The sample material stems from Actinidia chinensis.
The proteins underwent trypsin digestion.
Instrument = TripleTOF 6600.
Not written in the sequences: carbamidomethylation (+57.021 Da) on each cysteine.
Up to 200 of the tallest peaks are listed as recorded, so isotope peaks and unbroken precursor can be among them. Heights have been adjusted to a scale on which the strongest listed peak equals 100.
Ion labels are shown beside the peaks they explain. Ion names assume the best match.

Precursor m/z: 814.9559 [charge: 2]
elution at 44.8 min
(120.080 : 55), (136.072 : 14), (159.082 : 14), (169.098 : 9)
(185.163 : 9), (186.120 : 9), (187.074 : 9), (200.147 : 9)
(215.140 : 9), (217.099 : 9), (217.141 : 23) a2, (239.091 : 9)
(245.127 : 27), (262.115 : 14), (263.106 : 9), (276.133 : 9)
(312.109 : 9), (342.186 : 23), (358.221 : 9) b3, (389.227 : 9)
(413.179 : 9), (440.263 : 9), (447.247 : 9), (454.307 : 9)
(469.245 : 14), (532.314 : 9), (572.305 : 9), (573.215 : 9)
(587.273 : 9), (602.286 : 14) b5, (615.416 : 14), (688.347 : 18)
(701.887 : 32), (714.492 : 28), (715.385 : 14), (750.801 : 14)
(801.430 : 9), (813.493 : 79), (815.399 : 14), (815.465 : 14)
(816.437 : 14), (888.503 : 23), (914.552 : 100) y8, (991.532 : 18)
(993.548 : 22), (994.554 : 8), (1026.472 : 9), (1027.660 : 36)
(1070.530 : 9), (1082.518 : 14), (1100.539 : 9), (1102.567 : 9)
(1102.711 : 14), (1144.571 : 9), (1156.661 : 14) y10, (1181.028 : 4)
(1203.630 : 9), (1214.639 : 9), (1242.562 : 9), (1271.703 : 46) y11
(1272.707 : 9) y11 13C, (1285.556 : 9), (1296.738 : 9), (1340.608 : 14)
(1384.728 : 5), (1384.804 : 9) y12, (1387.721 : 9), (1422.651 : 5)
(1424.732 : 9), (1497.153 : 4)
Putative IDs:
#1 MLLDEITPVVMVLR (confidence 90%)
Molecular formula: C73H129N17O20S2; Mass error: -4.2 ppm; Intensity explained: 21%; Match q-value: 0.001; From protein: Trafficking protein particle complex subunit like (CEY00_Acc13352, A0A2R6QVU3); Residues: 11-24; Protein's organism: Actinidia chinensis; Order not shown by the fragments: M1-L2, T7-R14